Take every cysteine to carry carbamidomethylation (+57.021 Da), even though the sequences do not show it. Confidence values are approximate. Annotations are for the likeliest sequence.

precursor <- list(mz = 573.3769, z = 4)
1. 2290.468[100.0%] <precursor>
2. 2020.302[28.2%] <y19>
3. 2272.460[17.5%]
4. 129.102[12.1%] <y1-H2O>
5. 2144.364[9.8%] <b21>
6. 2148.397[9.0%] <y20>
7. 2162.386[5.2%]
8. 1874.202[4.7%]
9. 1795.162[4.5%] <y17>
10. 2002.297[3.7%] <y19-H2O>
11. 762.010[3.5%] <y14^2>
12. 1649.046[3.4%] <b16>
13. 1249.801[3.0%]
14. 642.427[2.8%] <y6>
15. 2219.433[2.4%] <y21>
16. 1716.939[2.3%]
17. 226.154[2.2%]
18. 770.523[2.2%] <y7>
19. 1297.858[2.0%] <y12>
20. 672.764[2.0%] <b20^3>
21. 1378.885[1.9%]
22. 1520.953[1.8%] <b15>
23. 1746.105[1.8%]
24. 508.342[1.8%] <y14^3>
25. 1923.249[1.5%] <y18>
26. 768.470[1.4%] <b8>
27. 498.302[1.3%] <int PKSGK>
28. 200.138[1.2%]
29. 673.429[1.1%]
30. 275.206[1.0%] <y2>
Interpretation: AAKPKSGKPKVTKAKKAAPKKK
Confidence: 90%
Other candidates: KAAKPKSGKPKVTKAKKAAPKK (prob. 10%)
PTMs: none
Formula: C104H192N32O25
Mass error: +2.1 ppm
Intensity explained: 83%
Bond coverage: 11 of 21
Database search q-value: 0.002

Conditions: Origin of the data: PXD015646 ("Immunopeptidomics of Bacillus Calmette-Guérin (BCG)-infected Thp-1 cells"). The study looks for mycobacterial peptides presented by HLA molecules on THP-1 macrophages infected with BCG, to find new tuberculosis vaccine antigens. HLA class I (W6/32) peptides were eluted from infected cells under several conditions (live or heat-killed BCG, with or without IFN-gamma plus anti-IL10, harvested at 1 or 7 days). Each sample was split into two HPLC fraction pools. Conditions of this sample: organism: Homo sapiens infected with Mycobacterium bovis BCG; strain: THP-1; material: macrophage-like cells (PMA-differentiated); treatment: infection with BCG-GFP; extract: HLA class I-bound peptides (W6/32 immunoprecipitation); fraction: pooled even HPLC fractions. Protease digestion: not performed. For these measurements the instrument was Orbitrap Fusion Lumos.